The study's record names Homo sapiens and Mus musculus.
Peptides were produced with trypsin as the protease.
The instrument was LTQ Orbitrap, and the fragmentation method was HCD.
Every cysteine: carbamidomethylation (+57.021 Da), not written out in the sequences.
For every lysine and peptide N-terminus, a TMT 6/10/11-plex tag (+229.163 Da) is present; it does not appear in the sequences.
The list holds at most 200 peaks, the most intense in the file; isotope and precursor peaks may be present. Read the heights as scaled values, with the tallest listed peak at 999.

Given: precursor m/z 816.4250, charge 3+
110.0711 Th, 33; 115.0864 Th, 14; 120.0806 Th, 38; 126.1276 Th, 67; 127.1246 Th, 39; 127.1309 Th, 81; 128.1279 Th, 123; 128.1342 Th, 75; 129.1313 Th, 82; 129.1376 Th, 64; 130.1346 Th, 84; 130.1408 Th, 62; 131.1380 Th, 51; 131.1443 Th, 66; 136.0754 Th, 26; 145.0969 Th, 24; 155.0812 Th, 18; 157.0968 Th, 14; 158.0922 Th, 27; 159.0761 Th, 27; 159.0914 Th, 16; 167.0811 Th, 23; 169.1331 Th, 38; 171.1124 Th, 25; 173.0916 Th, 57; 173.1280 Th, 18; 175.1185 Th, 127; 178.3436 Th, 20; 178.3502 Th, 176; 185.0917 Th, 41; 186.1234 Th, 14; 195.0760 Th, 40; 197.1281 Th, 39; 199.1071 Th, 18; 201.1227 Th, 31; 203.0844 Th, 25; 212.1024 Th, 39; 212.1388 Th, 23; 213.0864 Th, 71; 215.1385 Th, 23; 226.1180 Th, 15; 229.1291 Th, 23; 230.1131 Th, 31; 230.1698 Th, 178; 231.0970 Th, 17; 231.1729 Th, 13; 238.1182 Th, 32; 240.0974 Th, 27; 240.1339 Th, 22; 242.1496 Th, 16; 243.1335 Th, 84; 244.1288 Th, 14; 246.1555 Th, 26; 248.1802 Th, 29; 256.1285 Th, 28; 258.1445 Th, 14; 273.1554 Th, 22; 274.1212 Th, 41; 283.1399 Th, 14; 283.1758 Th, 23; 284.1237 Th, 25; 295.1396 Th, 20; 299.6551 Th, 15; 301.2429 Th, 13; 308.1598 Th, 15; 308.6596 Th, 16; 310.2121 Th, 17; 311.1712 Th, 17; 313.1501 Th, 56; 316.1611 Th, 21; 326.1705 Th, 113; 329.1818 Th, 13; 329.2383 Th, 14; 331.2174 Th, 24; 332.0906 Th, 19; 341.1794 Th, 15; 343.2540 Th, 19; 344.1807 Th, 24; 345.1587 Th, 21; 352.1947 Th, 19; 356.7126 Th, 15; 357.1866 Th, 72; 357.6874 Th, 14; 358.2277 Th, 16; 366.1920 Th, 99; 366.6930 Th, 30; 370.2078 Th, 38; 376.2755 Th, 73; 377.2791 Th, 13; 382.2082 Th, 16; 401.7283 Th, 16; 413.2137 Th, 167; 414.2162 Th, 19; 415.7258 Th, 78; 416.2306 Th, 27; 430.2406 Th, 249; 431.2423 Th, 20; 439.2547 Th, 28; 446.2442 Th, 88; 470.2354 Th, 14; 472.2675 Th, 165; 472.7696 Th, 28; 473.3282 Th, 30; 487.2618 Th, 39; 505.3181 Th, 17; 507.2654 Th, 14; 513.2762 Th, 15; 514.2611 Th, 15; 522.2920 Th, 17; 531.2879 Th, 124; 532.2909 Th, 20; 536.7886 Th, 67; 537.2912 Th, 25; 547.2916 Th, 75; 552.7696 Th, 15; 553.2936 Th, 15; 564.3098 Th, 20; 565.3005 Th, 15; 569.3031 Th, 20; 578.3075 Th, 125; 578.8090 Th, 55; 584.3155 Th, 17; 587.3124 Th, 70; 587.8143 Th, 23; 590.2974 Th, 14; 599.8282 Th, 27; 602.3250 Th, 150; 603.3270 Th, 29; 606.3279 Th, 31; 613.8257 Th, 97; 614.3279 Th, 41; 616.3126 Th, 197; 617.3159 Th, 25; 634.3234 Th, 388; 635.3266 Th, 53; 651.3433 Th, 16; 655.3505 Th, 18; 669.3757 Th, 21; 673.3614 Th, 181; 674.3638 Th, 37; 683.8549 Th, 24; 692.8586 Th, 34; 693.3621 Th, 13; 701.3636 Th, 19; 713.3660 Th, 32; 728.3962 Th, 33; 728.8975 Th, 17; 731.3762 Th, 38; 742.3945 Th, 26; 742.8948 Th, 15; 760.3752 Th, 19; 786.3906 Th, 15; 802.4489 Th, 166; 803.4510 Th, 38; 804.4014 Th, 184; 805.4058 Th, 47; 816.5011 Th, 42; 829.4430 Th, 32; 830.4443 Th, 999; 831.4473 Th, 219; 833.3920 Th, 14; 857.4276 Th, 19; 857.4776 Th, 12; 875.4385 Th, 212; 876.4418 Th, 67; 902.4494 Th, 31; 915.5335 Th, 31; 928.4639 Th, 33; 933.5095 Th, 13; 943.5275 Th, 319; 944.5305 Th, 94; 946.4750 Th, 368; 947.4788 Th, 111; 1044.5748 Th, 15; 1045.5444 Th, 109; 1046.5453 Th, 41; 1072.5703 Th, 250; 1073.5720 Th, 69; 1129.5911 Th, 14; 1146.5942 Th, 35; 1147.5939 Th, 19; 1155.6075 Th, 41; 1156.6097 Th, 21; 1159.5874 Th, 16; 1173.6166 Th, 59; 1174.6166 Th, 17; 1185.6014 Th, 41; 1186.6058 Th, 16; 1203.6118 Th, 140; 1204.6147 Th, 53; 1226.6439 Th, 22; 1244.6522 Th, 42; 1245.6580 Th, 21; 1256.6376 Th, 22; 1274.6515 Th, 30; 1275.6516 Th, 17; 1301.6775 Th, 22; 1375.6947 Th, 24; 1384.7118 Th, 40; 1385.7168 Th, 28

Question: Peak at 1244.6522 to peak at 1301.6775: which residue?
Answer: The difference is 57.0253, which corresponds to glycine (G), residue mass 57.0215.

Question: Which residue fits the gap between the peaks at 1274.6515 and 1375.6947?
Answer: The gap comes to 101.0432. The residue that fits is threonine (T), residue mass 101.0477.

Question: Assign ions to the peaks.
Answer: 175.1185 -> y(1) +R, 246.1555 -> y(2) +A, 430.2406 -> y(4) +PS, 531.2879 -> y(5) +T, 602.3250 -> y(6) +A, 673.3614 -> y(7) +A, 804.4014 -> y(8) +M, 875.4385 -> y(9) +A, 946.4750 -> y(10) +A, 1045.5444 -> y(11) +V, 1146.5942 -> y(12) +T, 1203.6118 -> y(13) +G, 1274.6515 -> y(14) +A, 1375.6947 -> y(15) +T, 331.2174 -> b(1) +T, 446.2442 -> b(2) +D, 547.2916 -> b(3) +T, 634.3234 -> b(4) +S, 731.3762 -> b(5) +P, 830.4443 -> b(6) +V, 943.5275 -> b(7) +L, 1072.5703 -> b(8) +E, 1173.6166 -> b(9) +T, 1244.6522 -> b(10) +A, 1301.6775 -> b(11) +G, 158.0922 -> y(1)-NH3, 229.1291 -> y(2)-NH3, 316.1611 -> y(3)-NH3, 413.2137 -> y(4)-NH3, 513.2762 -> y(5)-H2O, 514.2611 -> y(5)-NH3, 584.3155 -> y(6)-H2O, 655.3505 -> y(7)-H2O, 786.3906 -> y(8)-H2O, 857.4276 -> y(9)-H2O, 928.4639 -> y(10)-H2O, 1185.6014 -> y(13)-H2O, 1256.6376 -> y(14)-H2O, 616.3126 -> b(4)-H2O, 713.3660 -> b(5)-H2O, 1155.6075 -> b(9)-H2O, 1226.6439 -> b(10)-H2O, 1384.7118 -> b(12)-H2O, 606.3279 -> a(4), 802.4489 -> a(6), 915.5335 -> a(7), 1044.5748 -> a(8), 145.0969 -> internal TA-CO, 155.0812 -> internal TA-H2O, 157.0968 -> internal SP-CO, 159.0761 -> internal GT, 167.0811 -> internal SP-H2O, 169.1331 -> internal PV-CO, 171.1124 -> internal VA, 173.0916 -> internal TA, 173.1280 -> internal TV-CO, 185.0917 -> internal SP, 197.1281 -> internal PV, 199.1071 -> internal TP, 201.1227 -> internal TV, 203.0844 -> internal AM, 212.1024 -> internal TAG-H2O, 213.0864 -> internal ET-H2O, 215.1385 -> internal LE-CO, 226.1180 -> internal AAT-H2O, 230.1131 -> internal TAG, 231.0970 -> internal ET, 238.1182 -> internal PSA-H2O, 240.1339 -> internal GTV-H2O, 242.1496 -> internal VAA, 243.1335 -> internal LE, 244.1288 -> internal AAT, 256.1285 -> internal PSA, 258.1445 -> internal GTV, 274.1212 -> internal AAM, 310.2121 -> internal PVL, 326.1705 -> internal LET-H2O, 329.1818 -> internal AGTV, 341.1794 -> internal AATP, 344.1807 -> internal LET, 345.1587 -> internal AAMA, 439.2547 -> internal PVLE, 230.1698 -> whole tag, 126.1276 -> reporter, 127.1246 -> reporter, 127.1309 -> reporter, 128.1279 -> reporter, 128.1342 -> reporter, 129.1313 -> reporter, 129.1376 -> reporter, 130.1346 -> reporter, 130.1408 -> reporter, 131.1380 -> reporter, 131.1443 -> reporter, 231.1729 -> whole tag 13C, 414.2162 -> y(4)-NH3 13C, 431.2423 -> y(4) 13C, 532.2909 -> y(5) 13C, 603.3270 -> y(6) 13C, 617.3159 -> b(4)-H2O 13C, 635.3266 -> b(4) 13C, 674.3638 -> y(7) 13C, 803.4510 -> a(6) 13C, 805.4058 -> y(8) 13C, 831.4473 -> b(6) 13C, 876.4418 -> y(9) 13C, 944.5305 -> b(7) 13C, 947.4788 -> y(10) 13C, 1046.5453 -> y(11) 13C, 1073.5720 -> b(8) 13C, 1147.5939 -> y(12) 13C, 1156.6097 -> b(9)-H2O 13C, 1174.6166 -> b(9) 13C, 1186.6058 -> y(13)-H2O 13C, 1204.6147 -> y(13) 13C, 1245.6580 -> b(10) 13C, 1275.6516 -> y(14) 13C, 1385.7168 -> b(12)-H2O 13C

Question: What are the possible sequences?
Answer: TDTSPVLETAGTVAAMAATPSAR
Confidence: 99%